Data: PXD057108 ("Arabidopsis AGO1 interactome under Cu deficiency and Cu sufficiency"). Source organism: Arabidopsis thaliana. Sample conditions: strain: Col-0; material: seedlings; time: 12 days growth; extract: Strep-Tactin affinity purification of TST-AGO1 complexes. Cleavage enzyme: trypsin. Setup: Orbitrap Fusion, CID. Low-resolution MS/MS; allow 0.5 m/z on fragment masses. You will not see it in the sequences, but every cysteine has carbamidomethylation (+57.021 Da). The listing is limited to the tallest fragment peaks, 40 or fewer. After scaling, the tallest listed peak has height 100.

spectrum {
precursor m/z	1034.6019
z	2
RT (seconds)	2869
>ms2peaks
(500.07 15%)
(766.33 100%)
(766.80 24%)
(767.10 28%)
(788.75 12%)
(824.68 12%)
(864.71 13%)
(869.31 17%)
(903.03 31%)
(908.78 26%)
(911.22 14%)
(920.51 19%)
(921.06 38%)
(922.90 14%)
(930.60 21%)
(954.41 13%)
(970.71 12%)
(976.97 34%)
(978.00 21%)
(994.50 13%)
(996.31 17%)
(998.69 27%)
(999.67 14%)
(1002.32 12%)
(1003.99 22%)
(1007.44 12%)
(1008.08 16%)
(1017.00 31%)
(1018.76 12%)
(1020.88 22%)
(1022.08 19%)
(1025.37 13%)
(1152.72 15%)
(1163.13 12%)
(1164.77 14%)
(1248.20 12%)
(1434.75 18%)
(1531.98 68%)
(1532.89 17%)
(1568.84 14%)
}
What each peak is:
* 500.07 = y4
* 1152.72 = y10
* 1434.75 = y13 +PQG
* 1531.98 = y14 +P
* 766.33 = y14++
* 864.71 = y16++ +PV
* 921.06 = y17++ +L
* 1568.84 = b15
* 1025.37 = precursor-H2O++
* 1532.89 = y14 isotope
Best candidate: INLPVPPQGPSQVIKPQQK (probable)
Calculated monoisotopic mass: 2067.1841 Da; Precursor mass error: +2.5 ppm; Explained intensity: 36%; Backbone bonds with an ion: 6 of 18; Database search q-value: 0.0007